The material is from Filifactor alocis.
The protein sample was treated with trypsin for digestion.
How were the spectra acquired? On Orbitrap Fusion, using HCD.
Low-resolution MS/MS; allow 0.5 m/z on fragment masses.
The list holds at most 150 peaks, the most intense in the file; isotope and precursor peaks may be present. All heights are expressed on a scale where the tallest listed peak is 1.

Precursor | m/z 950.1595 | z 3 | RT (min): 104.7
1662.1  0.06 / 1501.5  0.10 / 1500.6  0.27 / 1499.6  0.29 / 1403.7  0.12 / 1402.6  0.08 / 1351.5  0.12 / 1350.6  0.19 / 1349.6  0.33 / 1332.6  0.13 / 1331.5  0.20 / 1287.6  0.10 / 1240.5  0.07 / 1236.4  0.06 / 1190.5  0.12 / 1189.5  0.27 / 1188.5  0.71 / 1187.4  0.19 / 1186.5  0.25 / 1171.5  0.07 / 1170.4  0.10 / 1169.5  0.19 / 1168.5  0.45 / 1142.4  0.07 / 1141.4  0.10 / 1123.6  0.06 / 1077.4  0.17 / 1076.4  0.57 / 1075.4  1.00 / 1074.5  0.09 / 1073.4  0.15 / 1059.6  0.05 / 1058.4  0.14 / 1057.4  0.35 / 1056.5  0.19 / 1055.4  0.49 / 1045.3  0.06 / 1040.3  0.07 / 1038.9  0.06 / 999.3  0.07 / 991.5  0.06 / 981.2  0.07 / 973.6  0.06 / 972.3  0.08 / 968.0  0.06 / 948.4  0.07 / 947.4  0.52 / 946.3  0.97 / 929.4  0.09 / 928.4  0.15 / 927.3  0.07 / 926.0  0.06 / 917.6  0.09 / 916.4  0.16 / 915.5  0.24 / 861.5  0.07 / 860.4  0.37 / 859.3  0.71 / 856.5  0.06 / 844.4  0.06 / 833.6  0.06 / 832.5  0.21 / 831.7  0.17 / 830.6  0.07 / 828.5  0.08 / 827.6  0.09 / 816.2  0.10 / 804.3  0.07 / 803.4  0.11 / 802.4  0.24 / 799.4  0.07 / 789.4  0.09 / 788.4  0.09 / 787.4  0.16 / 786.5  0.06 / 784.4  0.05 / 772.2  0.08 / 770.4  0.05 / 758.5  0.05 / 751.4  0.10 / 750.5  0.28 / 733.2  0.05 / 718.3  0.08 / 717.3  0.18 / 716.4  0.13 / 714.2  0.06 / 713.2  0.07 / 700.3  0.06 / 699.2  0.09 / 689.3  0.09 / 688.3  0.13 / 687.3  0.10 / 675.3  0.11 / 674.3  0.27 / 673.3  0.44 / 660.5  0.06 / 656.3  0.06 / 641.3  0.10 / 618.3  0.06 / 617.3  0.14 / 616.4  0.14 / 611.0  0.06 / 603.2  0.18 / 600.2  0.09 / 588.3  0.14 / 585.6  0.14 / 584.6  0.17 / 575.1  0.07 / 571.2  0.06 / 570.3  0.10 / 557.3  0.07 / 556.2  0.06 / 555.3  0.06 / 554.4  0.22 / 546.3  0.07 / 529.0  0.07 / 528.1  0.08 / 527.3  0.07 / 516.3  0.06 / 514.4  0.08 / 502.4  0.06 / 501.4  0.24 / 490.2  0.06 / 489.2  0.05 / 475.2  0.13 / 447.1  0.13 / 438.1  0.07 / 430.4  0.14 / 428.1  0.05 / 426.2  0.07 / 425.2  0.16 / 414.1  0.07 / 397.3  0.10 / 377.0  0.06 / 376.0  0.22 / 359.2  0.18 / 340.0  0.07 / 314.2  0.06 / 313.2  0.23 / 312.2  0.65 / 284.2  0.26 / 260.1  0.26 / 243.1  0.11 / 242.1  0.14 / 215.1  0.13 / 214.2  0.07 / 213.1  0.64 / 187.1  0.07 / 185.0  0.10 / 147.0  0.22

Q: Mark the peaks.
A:
y1 147.0
b3 or y2-H2O 242.1
y2 260.1
y3 359.2
y9++ or y4 430.4
b5-H2O 438.1
y5 501.4
y5 iso1 502.4
b6 603.2
y6 616.4
y7-NH3 656.3
y7 673.3
a7 688.3
b7 716.4
y15++ 750.5
y8-H2O 784.4
b8 787.4
b8 iso1 788.4
y8 802.4
y8 iso1 803.4
y9 859.3
y9 iso1 860.4
b9 915.5
b9 iso1 916.4
y10-H2O 928.4
y10 946.3
y10 iso1 947.4
b10 972.3
b11-H2O 1055.4
y11-H2O 1057.4
b11 1073.4
b11 iso1 1074.5
y11 1075.4
y11 iso1 1076.4
y22++ 1123.6
b12-H2O 1168.5
b12 1186.5
b12 iso1 1187.4
y12 1188.5
y12 iso1 1189.5
y13 1287.6
b13 1349.6
b13 iso1 1350.6
y14 1402.6
y15 1499.6
y15 iso1 1500.6

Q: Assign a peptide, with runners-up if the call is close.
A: IGAVDFLAQGTIYPDVIESGEGDAAVIK (0.99)

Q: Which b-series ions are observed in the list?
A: b6, b7, b8, b9, b10, b11, b12 and b13.

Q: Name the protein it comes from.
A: GMP synthase [glutamine-hydrolyzing] (guaA, D6GQT5), residues 313 to 340.

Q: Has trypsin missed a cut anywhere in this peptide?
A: There are none.

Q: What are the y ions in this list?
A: y1, y2, y3, y5, y6, y7, y8, y9, y10, y11, y12, y13, y14, y15 and y22.